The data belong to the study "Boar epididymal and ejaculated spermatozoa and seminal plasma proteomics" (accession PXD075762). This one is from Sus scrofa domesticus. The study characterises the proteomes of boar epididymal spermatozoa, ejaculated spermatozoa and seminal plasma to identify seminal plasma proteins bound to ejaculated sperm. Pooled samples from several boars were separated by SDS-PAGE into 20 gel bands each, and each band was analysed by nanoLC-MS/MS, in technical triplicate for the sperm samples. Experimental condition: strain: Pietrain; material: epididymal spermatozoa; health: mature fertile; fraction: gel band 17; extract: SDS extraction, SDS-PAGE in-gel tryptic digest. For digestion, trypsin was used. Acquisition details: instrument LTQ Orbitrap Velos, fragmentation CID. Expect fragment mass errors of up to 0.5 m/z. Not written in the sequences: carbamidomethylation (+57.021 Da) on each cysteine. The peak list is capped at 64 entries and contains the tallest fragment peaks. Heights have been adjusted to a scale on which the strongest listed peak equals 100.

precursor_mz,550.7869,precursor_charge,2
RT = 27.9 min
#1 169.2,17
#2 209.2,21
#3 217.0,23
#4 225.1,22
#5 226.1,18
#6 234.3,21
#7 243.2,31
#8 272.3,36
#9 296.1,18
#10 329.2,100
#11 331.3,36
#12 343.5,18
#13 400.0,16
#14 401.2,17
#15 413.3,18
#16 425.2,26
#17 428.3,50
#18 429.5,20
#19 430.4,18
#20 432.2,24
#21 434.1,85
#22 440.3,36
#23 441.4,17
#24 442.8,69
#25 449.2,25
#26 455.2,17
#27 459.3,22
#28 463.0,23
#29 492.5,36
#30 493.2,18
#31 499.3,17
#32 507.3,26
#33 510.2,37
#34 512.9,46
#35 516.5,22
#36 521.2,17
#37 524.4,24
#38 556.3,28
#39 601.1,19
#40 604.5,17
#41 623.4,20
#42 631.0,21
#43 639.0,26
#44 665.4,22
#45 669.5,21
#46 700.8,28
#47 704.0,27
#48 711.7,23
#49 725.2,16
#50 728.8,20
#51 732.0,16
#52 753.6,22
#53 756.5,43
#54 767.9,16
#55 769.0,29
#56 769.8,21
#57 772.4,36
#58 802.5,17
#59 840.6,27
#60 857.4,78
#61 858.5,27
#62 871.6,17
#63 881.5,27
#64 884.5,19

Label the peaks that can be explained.
y3 329.2, y8²⁺ 442.8, y4 428.3, y7 756.5, b7 772.4, y2 272.3, y5 556.3, y9²⁺ 507.3, b4 432.2, b2 217.0, y6 669.5, y4+i 429.5, y8 884.5

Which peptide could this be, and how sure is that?
* SEQSLQVGPR (prob. 99%)

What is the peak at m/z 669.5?
m/z 669.5 is due to y6, that is, the last 6 residues (LQVGPR), charge 1+.